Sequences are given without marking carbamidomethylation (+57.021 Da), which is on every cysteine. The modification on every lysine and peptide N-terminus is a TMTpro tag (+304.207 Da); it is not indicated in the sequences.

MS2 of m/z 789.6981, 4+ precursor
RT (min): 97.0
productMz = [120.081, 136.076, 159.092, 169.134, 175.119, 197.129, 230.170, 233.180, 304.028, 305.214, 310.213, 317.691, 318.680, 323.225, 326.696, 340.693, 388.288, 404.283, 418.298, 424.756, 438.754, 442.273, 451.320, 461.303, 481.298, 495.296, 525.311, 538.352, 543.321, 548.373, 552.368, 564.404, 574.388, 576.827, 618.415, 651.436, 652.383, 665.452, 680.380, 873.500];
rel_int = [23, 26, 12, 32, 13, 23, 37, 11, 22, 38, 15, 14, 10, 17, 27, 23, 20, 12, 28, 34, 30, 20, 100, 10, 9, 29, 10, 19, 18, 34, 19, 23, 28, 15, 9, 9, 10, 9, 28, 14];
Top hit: HTHPVLYLFYEDIKENPK
Reliability: high
Elemental formula: C130[13C]21H230N28[15N]6O38; Monoisotopic mass: 3154.7637 Da; Mass error: -0.1 ppm; Protein: Sulfotransferase 1A1 (Sult1a1, P17988); Location: 180-197; Organism: Rattus norvegicus; Precursor neutral mass: 3154.763 Da; Order not fixed by the main ion series: P4-V5, L8-N16
Marked peaks:
ion	m/z
Imm-F	120.081
Imm-Y	136.076
internal PV-CO	169.134
internal PV	197.129
whole tag	305.214
internal PVL	310.213
b3++	340.693
b5++	438.754
b1+	442.273
y1+	451.320
b6++	495.296
b2-H2O+	525.311
b2+	543.321
y2+	548.373
b7++	576.827
a3+	652.383
b3+	680.380

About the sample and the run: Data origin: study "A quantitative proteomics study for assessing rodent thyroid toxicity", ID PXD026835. The sample was taken from Rattus norvegicus. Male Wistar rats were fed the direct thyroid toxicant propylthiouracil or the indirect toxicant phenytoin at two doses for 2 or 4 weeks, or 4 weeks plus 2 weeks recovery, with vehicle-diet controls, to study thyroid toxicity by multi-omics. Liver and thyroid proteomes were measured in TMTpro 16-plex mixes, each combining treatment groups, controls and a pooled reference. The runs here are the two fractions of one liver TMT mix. Conditions of this sample: strain: Wistar (RjHan:WI), male; material: liver; fraction: 1. The proteins had been digested by trypsin. The fragmentation method was HCD, and the measurements were made on Q Exactive HF.